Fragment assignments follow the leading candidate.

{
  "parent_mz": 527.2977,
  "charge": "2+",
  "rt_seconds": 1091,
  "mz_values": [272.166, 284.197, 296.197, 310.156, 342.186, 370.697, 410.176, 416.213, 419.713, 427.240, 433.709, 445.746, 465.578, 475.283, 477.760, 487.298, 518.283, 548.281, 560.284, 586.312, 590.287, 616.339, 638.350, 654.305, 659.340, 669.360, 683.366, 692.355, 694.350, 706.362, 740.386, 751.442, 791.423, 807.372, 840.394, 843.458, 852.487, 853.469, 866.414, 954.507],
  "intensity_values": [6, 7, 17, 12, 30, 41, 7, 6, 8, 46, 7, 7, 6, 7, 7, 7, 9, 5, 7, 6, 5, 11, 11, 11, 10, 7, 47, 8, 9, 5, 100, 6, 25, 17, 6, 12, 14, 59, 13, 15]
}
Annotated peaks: 586.312 y3+ +K(bio)GR, 683.366 y4+ +P, 342.186 y4++, 740.386 y5+ +G, 370.697 y5++, 853.469 y6+ +L, 427.240 y6++, 477.760 y7++ +T, 296.197 b3-H2O+
Top hit: VTLGPK(bio)GR (75%)

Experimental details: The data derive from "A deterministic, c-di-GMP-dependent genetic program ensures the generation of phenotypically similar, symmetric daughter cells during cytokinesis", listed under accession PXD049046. The origin of the sample is Myxococcus xanthus. Protein cleavage by trypsin. Mass spectrometer: Orbitrap Exploris 480. Fragmentation method: HCD.